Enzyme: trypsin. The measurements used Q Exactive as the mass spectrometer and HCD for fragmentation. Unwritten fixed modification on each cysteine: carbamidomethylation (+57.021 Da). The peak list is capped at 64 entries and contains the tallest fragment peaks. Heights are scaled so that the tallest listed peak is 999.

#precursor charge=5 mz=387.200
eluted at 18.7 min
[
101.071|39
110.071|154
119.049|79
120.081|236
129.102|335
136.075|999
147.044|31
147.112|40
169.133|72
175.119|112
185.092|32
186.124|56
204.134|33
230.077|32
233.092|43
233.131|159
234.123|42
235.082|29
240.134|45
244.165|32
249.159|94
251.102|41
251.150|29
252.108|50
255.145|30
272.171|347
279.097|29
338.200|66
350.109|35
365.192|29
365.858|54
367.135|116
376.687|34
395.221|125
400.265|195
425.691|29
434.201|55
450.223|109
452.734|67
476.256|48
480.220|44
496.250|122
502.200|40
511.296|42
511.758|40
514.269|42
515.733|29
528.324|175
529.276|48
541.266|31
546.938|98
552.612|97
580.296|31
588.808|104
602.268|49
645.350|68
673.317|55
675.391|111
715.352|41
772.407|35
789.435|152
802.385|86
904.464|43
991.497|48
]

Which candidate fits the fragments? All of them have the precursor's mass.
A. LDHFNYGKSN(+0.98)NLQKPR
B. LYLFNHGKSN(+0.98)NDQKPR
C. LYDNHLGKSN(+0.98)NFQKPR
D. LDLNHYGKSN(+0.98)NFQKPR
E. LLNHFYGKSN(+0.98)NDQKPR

Candidate C.

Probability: 0.98
Interpreted peaks:
101.071: imm. Q
110.071: imm. H
120.081: imm. F
136.075: imm. Y
175.119: y1
186.124: int(GK)
230.077: int(DN)
249.159: a2
251.102: int(YD-CO)
251.150: int(HL)
252.108: int(NH)
255.145: y2-NH3
272.171: y2
279.097: int(YD)
338.200: y5(2+)
365.192: int(NHL)
367.135: int(DNH)
395.221: y6(2+)
400.265: y3
452.734: y7(2+)
476.256: y12(3+)
480.220: int(DNHL)
496.250: y8(2+)
511.296: y4-NH3
514.269: y13(3+)
528.324: y4
552.612: y14(3+)
580.296: y10-NH3(2+)
588.808: y10(2+)
645.350: y11(2+)
675.391: y5
772.407: y6-NH3
789.435: y6
904.464: y7
991.497: y8